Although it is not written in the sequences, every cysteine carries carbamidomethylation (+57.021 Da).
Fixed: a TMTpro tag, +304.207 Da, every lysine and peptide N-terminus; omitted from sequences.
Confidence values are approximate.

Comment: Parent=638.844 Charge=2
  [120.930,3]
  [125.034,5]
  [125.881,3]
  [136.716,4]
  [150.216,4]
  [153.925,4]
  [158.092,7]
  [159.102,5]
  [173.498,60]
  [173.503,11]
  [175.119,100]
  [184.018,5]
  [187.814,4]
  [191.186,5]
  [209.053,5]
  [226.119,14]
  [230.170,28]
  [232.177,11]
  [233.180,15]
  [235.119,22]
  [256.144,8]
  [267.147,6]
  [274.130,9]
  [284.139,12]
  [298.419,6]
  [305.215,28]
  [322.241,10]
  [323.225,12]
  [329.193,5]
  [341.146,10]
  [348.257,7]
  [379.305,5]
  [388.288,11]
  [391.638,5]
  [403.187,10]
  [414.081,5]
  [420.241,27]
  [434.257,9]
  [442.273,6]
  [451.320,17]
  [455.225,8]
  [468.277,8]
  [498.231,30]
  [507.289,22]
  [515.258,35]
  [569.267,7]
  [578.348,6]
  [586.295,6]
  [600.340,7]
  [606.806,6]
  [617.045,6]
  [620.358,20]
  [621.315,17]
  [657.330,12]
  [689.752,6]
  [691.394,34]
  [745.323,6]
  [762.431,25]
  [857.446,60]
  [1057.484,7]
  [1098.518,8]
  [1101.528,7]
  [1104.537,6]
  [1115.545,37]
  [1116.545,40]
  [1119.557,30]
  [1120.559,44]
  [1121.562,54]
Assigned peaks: 175.119 is y1 | 515.258 is y4 | 586.295 is y5 | 657.330 is y6 | 857.446 is y8 | 420.241 is b1 | 620.358 is b3 | 691.394 is b4 | 762.431 is b5 | 158.092 is y1-NH3 | 498.231 is y4-NH3 | 569.267 is y5-NH3 | 341.146 is int(PQD) | 305.215 is cleaved tag
Candidate: DSLAAPQDR - 0.98
Modifications: only the fixed ones
Elemental formula: C47[13C]7H90N14[15N]2O19
Theoretical neutral mass: 1275.6744 Da
Explained intensity: 37%
Bond coverage: 5 of 8
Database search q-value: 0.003
Source protein: Isoform 2 of Septin-5 (Septin5, Q9JJM9-2)
Residues: 2-10
Order not fixed by the main ion series: S2-L3, P6-D8

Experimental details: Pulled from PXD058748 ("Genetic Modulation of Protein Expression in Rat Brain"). The sample material stems from Rattus norvegicus. The proteins had been digested by trypsin. The spectra come from Orbitrap Fusion, and fragmentation was by HCD.